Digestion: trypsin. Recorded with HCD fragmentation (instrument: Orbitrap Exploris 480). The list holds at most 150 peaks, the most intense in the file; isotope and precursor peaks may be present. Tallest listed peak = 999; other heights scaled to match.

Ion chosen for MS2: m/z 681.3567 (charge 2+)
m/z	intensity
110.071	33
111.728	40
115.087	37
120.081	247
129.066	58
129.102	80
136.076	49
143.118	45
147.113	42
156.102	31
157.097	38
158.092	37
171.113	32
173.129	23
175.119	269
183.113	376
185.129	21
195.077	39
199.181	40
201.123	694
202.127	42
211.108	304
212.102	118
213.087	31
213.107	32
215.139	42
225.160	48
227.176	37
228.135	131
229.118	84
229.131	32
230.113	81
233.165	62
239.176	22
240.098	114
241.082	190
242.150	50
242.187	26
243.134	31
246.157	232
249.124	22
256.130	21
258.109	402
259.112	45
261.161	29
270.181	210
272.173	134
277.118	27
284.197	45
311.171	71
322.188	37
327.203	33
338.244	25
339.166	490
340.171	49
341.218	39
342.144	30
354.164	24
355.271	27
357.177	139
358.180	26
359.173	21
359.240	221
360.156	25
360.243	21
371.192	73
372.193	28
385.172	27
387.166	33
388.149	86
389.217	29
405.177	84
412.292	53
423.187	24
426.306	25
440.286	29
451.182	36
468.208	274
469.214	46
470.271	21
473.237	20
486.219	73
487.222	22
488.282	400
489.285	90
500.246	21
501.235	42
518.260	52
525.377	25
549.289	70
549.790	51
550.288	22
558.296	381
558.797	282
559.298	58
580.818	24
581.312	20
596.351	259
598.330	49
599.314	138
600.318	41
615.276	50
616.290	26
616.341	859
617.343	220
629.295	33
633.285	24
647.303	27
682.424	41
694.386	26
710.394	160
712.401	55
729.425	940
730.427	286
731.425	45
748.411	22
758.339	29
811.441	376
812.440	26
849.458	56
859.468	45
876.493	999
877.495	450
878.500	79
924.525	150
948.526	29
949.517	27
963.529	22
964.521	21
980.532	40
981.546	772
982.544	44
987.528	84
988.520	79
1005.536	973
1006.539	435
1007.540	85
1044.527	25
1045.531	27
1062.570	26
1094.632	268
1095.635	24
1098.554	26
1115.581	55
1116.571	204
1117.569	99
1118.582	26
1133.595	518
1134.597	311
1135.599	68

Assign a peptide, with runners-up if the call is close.
EVQEFLQEIAR
Confidence: 99%

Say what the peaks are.
  876.493 y7
  1005.536 y8
  729.425 y6
  616.341 y5
  201.123 a2
  1133.595 y9
  339.166 b3-H2O
  877.495 y7 iso1
  1006.539 y8 iso1
  258.109 internal QE
  488.282 y4
  558.296 y9-H2O²⁺
  1134.597 y9 iso1
  211.108 b2-H2O
  730.427 y6 iso1
  558.797 y9-H2O²⁺ iso1
  468.208 b4-H2O
  175.119 y1
  120.081 imm F
  246.157 y2
  359.240 y3
  617.343 y5 iso1
  357.177 b3
  599.314 y5-NH3
  228.135 internal VQ
  240.098 internal QE-H2O
  489.285 y4 iso1
  1007.540 y8 iso2
  229.118 b2
  987.528 y8-H2O
  405.177 internal QEF
  230.113 internal QE-CO
  878.500 y7 iso2
  486.219 b4
  371.192 internal LQE
  1135.599 y9 iso2
  233.165 internal FL-CO
  559.298 y9-H2O²⁺ iso2
  712.401 y6-NH3
  1115.581 y9-H2O
  518.260 internal QEFL
  615.276 b5-H2O
  242.150 internal LQ
  340.171 b3-H2O iso1
  598.330 y5-H2O
  469.214 b4-H2O iso1
  859.468 y7-NH3
  259.112 internal QE iso1
  731.425 y6 iso2
  215.139 internal EI-CO
  202.127 a2 iso1
  600.318 y5-NH3 iso1
  158.092 y1-NH3
  387.166 internal QEF-H2O
  229.131 y2-NH3
  243.134 internal EI
  389.217 internal FLQ
  261.161 internal FL
  372.193 internal LQE iso1
  277.118 internal EF
  1098.554 b9-H2O
  358.180 b3 iso1
  633.285 b5
  487.222 b4 iso1
  249.124 internal EF-CO
  185.129 internal IA
  360.243 y3 iso1
  470.271 y4-H2O

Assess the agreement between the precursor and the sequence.
Calculated m/z: 681.3566; error: +0.1 ppm.

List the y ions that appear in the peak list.
y1, y2, y3, y4, y5, y6, y7, y8 and y9.